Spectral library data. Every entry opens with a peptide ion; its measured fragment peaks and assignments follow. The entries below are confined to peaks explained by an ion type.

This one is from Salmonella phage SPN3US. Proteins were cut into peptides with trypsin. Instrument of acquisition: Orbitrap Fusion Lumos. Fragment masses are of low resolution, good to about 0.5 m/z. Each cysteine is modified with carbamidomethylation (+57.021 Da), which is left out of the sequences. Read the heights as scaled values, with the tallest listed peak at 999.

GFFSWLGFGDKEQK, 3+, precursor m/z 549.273
120.2 (999) Imm-F
147.1 (100) y1
159.1 (318) Imm-W
177.2 (750) a2
205.1 (198) b2
403.2 (218) y10+++
421.2 (95) b4-H2O
426.2 (80) y7++
454.7 (112) y8++
511.2 (125) y9++
532.2 (185) y4
604.3 (189) y10++
648.0 (236) y11++
704.3 (150) y6
721.4 (148) y12++
851.3 (83) y7
908.3 (482) y8
909.4 (97) y8 isotope
1021.4 (200) y9
ID confidence: very strong, 99%

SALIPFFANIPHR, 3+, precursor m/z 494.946
110.4 (420) Imm-H
159.3 (393) b2
175.4 (427) y1
272.3 (875) b3
392.3 (311) y3-NH3
409.3 (999) y3
549.8 (699) y9++
636.3 (335) y5
707.4 (826) y6
854.4 (911) y7
855.4 (249) y7 isotope
1001.5 (354) y8
ID confidence: very strong, 99%